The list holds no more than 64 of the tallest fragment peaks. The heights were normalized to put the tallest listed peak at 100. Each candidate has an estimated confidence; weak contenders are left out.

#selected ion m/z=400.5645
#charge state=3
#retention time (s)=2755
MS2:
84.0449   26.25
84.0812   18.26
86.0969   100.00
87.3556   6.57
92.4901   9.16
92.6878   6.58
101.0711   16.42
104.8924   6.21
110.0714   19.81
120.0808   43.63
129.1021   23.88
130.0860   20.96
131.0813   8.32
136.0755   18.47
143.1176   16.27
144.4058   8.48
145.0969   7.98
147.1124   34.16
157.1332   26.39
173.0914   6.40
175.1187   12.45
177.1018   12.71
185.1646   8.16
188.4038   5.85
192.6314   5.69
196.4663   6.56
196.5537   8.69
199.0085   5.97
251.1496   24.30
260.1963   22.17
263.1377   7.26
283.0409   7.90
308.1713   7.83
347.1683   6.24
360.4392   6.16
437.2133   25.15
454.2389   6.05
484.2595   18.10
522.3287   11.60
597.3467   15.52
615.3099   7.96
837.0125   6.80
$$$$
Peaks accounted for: imm(L/I) 86.0969, y1 147.1124, imm(E-H2O) 84.0449, b4 437.2133, b2 251.1496, y1-H2O 129.1021, y2 260.1963, y1-NH3 130.0860, imm(H) 110.0714, imm(Y) 136.0755, imm(K-NH3) 84.0812, imm(Q) 101.0711, y4 522.3287, b3 308.1713, int. YV 263.1377
Shortlist:
  IHGEIQYVIK	0.99
Formula: C56H90N14O15
Observed mass: 1198.672 Da

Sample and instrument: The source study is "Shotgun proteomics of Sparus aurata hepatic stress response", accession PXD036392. Taxonomy: Sparus aurata. The proteins had been digested by trypsin. MS instrument: Q Exactive.